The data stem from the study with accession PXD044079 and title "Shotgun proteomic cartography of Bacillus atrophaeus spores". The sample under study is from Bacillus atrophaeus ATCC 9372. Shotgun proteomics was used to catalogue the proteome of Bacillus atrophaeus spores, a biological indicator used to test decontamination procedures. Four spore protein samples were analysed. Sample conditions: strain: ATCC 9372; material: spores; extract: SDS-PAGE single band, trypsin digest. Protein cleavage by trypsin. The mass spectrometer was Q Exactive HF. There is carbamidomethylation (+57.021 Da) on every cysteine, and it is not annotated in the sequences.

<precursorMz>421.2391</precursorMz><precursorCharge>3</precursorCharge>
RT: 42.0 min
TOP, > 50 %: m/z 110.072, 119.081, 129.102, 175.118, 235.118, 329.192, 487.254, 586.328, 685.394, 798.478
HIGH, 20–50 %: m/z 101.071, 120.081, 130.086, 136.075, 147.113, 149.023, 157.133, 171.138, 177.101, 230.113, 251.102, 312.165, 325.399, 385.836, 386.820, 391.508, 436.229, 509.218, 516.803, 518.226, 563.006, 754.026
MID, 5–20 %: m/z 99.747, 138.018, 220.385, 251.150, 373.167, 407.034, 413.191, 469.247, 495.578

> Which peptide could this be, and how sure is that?
TQPHLVVGTPGR (99%)

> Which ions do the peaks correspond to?
175.118 -> y1 | 329.192 -> y3 | 487.254 -> y5 | 586.328 -> y6 | 685.394 -> y7 | 798.478 -> y8 | 516.803 -> y10^2 | 230.113 -> b2 | 312.165 -> y3-NH3 | 469.247 -> y5-H2O | 101.071 -> immonium Q | 110.072 -> immonium H

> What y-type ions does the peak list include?
y1, y3, y5, y6, y7, y8 and y10.

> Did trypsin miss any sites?
There are none.